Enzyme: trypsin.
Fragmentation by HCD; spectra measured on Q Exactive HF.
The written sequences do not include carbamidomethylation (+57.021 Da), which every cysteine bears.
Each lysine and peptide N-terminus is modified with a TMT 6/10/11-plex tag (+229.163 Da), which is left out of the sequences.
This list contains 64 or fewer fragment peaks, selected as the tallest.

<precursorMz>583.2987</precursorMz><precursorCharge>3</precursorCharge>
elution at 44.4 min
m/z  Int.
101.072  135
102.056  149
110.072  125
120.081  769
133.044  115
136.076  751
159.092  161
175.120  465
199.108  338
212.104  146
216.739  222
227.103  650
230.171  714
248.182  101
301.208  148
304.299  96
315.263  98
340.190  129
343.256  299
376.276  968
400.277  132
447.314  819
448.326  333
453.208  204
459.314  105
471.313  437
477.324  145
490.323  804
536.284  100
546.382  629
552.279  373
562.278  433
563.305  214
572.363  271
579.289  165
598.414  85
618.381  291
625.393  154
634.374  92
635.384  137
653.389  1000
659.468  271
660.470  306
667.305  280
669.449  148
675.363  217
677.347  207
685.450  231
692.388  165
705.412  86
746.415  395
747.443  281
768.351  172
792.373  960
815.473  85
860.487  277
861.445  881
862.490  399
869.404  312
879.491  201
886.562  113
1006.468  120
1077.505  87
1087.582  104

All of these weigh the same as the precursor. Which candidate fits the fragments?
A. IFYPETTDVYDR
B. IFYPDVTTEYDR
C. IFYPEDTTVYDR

The answer is IFYPETTDVYDR, option A.

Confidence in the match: high
Explained peaks: 102.056 = Imm-E; 120.081 = Imm-F; 136.076 = Imm-Y; 175.120 = y1; 230.171 = intact tag; 315.263 = a1; 343.256 = b1; 453.208 = y3; 490.323 = b2; 552.279 = y4; 625.393 = a3; 635.384 = b3-H2O; 653.389 = b3; 667.305 = y5; 768.351 = y6; 869.404 = y7; 879.491 = b5; 1077.505 = y9-H2O
Probably mixed in: GIAFQNPEIVAK (3+, m/z 582.35): 376.276 = y1; 400.277 = b2; 447.314 = y2; 471.313 = b3; 546.382 = y3; 618.381 = b4; 659.468 = y4; 860.487 = b6